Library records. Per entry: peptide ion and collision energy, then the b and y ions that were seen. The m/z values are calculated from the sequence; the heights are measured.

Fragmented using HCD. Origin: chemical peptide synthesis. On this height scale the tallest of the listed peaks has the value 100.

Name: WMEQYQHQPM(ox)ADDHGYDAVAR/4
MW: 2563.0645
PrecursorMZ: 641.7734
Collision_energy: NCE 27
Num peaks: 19
175.119 6 y1
318.127 13 b2
416.262 6 y4
444.720 13 y8^2
478.542 6 y13^3
502.233 19 y9^2
559.747 6 y10^2
566.237 3 b8^2
566.914 10 y15^3
595.265 6 y11^2
663.955 23 y17^3
694.352 6 y6
706.641 13 y18^3
717.309 55 y13^2
749.656 100 y19^3
751.373 16 y7
793.336 77 y20^3
849.868 10 y15^2
888.432 3 y8

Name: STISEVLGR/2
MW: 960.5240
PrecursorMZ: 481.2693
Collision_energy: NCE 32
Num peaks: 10
175.119 3 y1
189.087 15 b2
232.140 6 y2
302.171 2 b3
345.224 9 y3
389.203 1 b4
444.293 17 y4
573.336 21 y5
660.367 100 y6
773.452 37 y7

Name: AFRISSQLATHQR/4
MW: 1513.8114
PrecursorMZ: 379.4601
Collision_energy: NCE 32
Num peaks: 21
175.119 59 y1
188.111 9 b3^2
219.113 6 b2
220.622 39 y3^2
271.146 29 y4^2
303.178 47 y2
306.664 37 y5^2
363.206 14 y6^2
375.214 35 b3
440.236 65 y3
481.932 4 y12^3
488.298 5 b4
514.268 3 y9^2
538.298 4 b10^2
541.284 100 y4
575.330 14 b5
612.321 99 y5
662.362 8 b6
725.405 30 y6
790.421 8 b7
903.505 5 b8